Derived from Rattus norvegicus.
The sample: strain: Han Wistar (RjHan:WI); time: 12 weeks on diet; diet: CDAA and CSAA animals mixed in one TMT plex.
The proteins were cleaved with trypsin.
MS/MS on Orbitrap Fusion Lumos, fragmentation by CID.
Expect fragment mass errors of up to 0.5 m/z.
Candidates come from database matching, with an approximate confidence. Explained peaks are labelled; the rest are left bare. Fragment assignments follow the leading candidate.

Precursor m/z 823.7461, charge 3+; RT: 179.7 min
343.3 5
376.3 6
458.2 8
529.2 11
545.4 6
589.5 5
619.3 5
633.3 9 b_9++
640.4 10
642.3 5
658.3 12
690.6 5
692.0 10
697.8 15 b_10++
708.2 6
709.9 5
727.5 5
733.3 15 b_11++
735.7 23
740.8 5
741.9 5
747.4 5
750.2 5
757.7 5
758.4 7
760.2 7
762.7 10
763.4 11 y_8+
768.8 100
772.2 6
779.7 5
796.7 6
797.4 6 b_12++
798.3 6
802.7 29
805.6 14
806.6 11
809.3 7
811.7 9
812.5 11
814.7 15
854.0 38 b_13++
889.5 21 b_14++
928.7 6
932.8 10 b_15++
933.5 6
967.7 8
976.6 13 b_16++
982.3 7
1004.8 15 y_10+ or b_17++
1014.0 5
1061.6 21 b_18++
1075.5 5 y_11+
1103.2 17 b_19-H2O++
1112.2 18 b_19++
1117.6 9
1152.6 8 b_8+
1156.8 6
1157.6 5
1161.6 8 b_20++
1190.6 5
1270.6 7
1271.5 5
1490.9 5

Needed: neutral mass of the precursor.
Using (m/z − 1.00728) × 3, the mass is 2468.216 Da.

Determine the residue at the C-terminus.
Glutamate (E)

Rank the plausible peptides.
1) (tmt)-NHEEEVQGLEAQIASSGLTVE | 99%